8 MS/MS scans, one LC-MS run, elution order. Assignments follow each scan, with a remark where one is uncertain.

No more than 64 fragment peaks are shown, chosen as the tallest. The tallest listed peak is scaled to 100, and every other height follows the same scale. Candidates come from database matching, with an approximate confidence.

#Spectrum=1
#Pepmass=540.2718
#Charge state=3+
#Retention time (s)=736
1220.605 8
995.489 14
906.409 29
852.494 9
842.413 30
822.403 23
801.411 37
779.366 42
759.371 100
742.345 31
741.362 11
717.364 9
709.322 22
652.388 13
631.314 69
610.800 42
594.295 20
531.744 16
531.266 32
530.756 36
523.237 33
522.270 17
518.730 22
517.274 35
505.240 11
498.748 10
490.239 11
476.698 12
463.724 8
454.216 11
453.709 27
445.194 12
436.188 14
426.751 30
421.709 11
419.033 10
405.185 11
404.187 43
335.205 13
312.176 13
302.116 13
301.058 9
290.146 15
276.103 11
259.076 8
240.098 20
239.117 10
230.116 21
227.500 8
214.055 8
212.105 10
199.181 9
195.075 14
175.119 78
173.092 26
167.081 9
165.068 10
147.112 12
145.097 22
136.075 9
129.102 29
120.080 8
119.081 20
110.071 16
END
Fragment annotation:
- y1, 175.119
- y7, 801.411
- y9, 995.489
- y11, 1220.605
- y11^2, 610.800
- b2, 230.116
- b2-H2O, 212.105
- H immonium, 110.071
Top candidate: TQPAPQGHPEEITGR selected as M+1
Reliability: 70%

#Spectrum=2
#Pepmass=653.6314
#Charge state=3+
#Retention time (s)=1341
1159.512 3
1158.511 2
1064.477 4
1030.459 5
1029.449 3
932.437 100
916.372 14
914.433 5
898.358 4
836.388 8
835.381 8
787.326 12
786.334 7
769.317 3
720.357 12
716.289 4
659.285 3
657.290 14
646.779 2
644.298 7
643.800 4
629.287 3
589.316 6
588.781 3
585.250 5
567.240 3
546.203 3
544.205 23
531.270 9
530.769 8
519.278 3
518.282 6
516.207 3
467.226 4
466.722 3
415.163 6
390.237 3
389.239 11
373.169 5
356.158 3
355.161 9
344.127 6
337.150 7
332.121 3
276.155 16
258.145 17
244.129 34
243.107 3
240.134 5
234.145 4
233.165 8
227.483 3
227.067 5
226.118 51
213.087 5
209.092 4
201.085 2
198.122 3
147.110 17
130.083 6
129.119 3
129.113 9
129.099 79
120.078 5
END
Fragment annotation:
- y2, 234.145
- y10^2, 567.240
- y6-NH3, 589.316
- a2, 233.165
- F immonium, 120.078
Top candidate: IFNQYASHDC[Carbamidomethyl]DGTTLSK selected as M+2
Reliability: 50%
Close rivals: ESPSSDVFDHSPIDGLEK, probability 5%
Different peptides fit this precursor.

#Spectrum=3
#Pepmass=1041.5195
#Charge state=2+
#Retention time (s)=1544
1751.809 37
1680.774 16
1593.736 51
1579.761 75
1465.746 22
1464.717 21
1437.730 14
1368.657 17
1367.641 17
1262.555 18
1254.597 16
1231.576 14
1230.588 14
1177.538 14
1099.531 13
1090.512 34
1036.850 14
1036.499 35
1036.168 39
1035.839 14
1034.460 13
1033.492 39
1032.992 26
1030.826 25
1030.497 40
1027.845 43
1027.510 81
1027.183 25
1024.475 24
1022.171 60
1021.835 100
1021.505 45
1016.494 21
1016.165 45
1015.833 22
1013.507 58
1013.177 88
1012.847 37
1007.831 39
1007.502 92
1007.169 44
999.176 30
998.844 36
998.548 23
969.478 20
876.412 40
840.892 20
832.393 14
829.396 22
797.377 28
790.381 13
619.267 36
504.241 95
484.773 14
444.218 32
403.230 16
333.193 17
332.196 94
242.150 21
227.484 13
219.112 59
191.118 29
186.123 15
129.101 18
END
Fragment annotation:
- y5, 504.241
- b2, 219.112
- b3, 332.196
- b4, 403.230
- b11, 1254.597
- b13, 1464.717
- a2, 191.118
- p-NH3^2, 1032.992
- p-NH3^2+i, 1033.492
Top candidate: AFLASPEHMNRPINGNGKQ[Deamidated]
Reliability: 15%
Close rivals: AFLASPEHMNRPIN[Deamidated]GNGKQ, probability 10%

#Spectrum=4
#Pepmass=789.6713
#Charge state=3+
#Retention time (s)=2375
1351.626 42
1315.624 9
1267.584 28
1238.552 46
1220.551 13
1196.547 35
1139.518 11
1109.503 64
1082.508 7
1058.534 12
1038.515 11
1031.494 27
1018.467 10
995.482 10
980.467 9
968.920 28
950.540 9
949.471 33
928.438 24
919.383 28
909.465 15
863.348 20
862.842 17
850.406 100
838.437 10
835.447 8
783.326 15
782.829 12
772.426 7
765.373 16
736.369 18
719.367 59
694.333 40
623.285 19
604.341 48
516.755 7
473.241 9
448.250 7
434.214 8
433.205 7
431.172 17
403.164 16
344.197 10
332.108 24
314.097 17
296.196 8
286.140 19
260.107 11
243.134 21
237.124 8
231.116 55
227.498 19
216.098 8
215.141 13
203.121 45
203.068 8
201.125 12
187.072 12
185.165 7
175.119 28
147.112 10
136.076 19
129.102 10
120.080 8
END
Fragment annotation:
- y1, 175.119
- y3, 434.214
- y5, 694.333
- y6, 765.373
- y8, 980.467
- y14^2, 782.829
- y15^2, 862.842
- y16^2, 919.383
- y17^2, 968.920
- b2, 203.068
- b3, 332.108
- b4, 431.172
- b10, 1018.467
- b3-H2O, 314.097
- int GGT, 216.098
- Y immonium, 136.076
- y14^2+i, 783.326
- y15^2+i, 863.348
Top candidate: DSEVVLC[Carbamidomethyl]GGTESMSQAPYC[Carbamidomethyl]VR with a sodium ion in place of a proton (+21.982 Da); the site is not settled
Reliability: 90%

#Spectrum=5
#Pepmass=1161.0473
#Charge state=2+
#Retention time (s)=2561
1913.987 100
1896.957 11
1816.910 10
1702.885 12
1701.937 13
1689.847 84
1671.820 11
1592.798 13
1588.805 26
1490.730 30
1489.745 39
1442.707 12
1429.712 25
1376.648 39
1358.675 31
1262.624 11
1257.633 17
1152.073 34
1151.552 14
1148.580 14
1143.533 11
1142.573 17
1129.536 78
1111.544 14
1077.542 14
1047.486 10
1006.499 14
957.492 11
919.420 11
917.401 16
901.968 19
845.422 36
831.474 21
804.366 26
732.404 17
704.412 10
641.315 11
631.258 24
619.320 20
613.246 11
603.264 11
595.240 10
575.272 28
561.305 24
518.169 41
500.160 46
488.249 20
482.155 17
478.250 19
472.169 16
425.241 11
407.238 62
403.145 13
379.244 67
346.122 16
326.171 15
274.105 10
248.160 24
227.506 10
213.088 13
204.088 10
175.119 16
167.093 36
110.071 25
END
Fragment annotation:
- y2, 248.160
- y4, 478.250
- y5, 641.315
- y6, 804.366
- y7, 919.420
- y9, 1129.536
- y10, 1257.633
- y11, 1358.675
- y12, 1429.712
- y13, 1592.798
- y14, 1689.847
- y14^2, 845.422
- y15^2, 901.968
- b3, 274.105
- b4, 403.145
- b5, 518.169
- b6, 631.258
- y9-H2O, 1111.544
- y14-H2O, 1671.820
- b5-H2O, 500.160
- b6-H2O, 613.246
- a6, 603.264
- p-H2O^2, 1151.552
- int DLP, 326.171
- int TED, 346.122
- int PYATK, 561.305
Top candidate: N[Deamidated]GTEDLPYATKPIDYYTETK selected as M+1
Reliability: 90%

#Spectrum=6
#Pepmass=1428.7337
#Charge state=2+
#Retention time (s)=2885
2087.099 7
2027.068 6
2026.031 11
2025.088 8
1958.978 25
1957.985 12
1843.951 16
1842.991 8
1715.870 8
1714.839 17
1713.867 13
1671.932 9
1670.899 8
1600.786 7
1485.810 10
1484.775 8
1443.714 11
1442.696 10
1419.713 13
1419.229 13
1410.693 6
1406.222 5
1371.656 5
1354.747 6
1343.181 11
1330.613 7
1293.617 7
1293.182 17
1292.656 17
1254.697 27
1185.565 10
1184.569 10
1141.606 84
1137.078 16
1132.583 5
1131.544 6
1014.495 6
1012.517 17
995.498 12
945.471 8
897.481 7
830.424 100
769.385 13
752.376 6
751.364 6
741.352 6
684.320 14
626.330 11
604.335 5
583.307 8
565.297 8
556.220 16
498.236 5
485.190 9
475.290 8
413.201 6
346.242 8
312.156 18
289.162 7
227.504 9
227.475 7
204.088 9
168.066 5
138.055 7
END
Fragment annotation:
- y3, 346.242
- y4, 475.290
- y5, 604.335
- y7, 830.424
- y10, 1141.606
- y11, 1254.697
- y13, 1484.775
- y15, 1670.899
- y18, 1957.985
- b6, 583.307
- b7, 769.385
- b8, 897.481
- b9, 1012.517
- b11, 1184.569
- b14^2, 751.364
- b15, 1600.786
- b16, 1713.867
- y21-NH3^2, 1185.565
- b6-H2O, 565.297
- b9-NH3, 995.498
- p-NH3^2, 1419.229
- int PVD, 312.156
- int TPVD, 413.201
- int PEEE, 485.190
- int PVDW, 498.236
- int PVDWK, 626.330
- int PEEEAK, 684.320
- y18+i, 1958.978
Top candidate: VATPVDWKN[Deamidated]GDSVMVLPTIPEEEAKK selected as M+2
Reliability: 90%

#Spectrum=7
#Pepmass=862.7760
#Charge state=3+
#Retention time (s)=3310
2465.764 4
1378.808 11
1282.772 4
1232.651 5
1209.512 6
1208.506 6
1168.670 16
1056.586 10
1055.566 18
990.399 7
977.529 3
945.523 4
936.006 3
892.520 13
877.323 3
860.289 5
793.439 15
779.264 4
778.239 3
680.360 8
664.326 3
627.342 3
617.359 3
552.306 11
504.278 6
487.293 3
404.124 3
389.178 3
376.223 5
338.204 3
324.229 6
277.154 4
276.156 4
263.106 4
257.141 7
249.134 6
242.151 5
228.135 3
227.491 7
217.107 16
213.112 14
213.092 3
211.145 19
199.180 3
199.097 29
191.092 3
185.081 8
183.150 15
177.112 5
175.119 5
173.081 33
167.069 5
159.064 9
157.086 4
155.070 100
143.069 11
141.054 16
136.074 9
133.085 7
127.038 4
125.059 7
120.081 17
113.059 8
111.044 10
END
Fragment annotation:
- y2, 276.156
- y4, 552.306
- y5, 680.360
- y6, 793.439
- y7, 892.520
- y8, 1055.566
- y9, 1168.670
- y11, 1378.808
- b4, 404.124
- b7, 778.239
- b8, 877.323
- b9, 990.399
- b11, 1208.506
- b8-NH3, 860.289
- int PII, 324.229
- int IYV, 376.223
- int PIIY, 487.293
- F immonium, 120.081
- Y immonium, 136.074
- b11+i, 1209.512
Top candidate: GC[Carbamidomethyl]GEQN[Deamidated]MVLFAPIIYVLQYLEK
Reliability: 80%
Close rivals: GC[Carbamidomethyl]GEQ[Deamidated]NMVLFAPIIYVLQYLEK, probability 15%
The doubt is over which residue is modified.

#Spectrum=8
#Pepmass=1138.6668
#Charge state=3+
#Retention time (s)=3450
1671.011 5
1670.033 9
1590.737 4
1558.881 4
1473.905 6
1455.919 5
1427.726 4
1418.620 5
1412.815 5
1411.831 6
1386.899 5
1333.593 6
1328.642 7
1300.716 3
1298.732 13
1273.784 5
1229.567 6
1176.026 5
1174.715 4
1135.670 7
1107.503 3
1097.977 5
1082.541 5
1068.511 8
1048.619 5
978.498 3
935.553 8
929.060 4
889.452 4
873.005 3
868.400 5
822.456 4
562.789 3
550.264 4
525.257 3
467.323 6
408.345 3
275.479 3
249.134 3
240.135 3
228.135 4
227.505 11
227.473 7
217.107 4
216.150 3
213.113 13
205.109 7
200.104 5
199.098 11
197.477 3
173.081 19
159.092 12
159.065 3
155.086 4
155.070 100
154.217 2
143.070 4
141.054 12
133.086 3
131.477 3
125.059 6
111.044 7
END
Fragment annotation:
- y6, 822.456
- y7, 935.553
- y8, 1048.619
- y9, 1135.670
- y10, 1298.732
- y11, 1411.831
- y12, 1558.881
- b3, 467.323
- b10, 1174.715
- b11, 1273.784
- b12, 1386.899
- b13, 1473.905
- b15, 1670.033
- b13-H2O, 1455.919
- W immonium, 159.092
Top candidate: [Myristoyl]-GAQLSTLGHVVLSPVWFLYSLIMKLFQR
Reliability: 35%

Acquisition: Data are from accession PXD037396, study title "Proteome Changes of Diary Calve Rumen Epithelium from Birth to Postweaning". The biological source of the sample is Bos taurus. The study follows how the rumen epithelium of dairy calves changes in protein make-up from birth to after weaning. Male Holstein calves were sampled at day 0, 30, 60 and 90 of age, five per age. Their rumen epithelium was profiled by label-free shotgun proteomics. The digestion used trypsin. Acquisition: HCD on Q Exactive HF.